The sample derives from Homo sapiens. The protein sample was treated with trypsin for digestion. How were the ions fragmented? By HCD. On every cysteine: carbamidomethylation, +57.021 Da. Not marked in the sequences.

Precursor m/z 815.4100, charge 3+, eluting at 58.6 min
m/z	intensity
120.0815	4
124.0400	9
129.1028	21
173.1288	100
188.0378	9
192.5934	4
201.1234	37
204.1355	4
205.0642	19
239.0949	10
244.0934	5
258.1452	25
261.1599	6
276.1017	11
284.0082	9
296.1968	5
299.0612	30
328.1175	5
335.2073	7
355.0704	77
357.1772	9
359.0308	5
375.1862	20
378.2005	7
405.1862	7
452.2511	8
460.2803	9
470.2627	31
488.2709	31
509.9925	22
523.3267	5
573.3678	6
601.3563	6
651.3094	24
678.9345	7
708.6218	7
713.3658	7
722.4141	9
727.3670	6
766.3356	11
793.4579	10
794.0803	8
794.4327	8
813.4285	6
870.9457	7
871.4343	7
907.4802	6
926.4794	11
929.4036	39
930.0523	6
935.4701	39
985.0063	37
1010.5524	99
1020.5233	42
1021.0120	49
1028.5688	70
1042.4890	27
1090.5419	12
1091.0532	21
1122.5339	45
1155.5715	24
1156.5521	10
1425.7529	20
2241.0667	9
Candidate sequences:
- SLGM[+15.9949]AVEDTVAAKLIYDSWSSGK	0.99
Molecular formula: C107H170N26O37S | Monoisotopic mass: 2443.1941 Da | Bonds covered: 15 of 22 | Protein: Ketimine reductase mu-crystallin (CRYM, Q14894) | Protein positions: 292-314 | Neutral mass: 2443.208 Da | Order taken from the database: S1-L2, T9-V10, A11-K13, S18-W19, G22-K23
Peak labels:
204.1355 y2+
378.2005 y4+
651.3094 y6+
766.3356 y7+
929.4036 y8+
1042.4890 y9+
1155.5715 y10+
1425.7529 y13+
713.3658 y13++
813.4285 y15++
870.9457 y16++
935.4701 y17++
985.0063 y18++
1020.5233 y19++
1122.5339 y21++
201.1234 b2+
258.1452 b3+
405.1862 b4+
2241.0667 b21+
129.1028 y1-H2O+
173.1288 a2+
794.0803 parent-CH4SO+++
205.0642 GM[+15.9949] internal
276.1017 GM[+15.9949]A internal